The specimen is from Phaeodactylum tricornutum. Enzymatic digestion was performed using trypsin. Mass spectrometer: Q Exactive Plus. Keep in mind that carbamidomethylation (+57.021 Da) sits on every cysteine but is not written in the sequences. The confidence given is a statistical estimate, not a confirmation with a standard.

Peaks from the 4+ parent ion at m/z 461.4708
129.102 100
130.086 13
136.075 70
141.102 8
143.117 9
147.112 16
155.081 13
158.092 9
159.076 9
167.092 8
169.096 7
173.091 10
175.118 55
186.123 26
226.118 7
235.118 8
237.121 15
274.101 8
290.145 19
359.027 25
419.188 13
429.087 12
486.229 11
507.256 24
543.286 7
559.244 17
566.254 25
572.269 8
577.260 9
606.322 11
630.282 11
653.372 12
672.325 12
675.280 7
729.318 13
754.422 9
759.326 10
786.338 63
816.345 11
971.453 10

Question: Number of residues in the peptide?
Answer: 16 residues long.

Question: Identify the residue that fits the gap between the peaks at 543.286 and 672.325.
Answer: The peaks are 129.039 apart, matching glutamate (E) with residue mass 129.043.

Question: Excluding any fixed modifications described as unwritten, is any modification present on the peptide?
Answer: No modification to report.

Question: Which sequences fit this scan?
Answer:
  IGRDTEAEGKGYFEDR, 99%

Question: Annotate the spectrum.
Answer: imm(Y) at 136.075, a2 at 143.117, y1-17 at 158.092, y1 at 175.118, GK internal at 186.123, y2 at 290.145, y3 at 419.188, y8^2 at 486.229, b5 at 543.286, y4 at 566.254, y15^3 at 577.260, b6 at 672.325, y5 at 729.318, y6 at 786.338, y8 at 971.453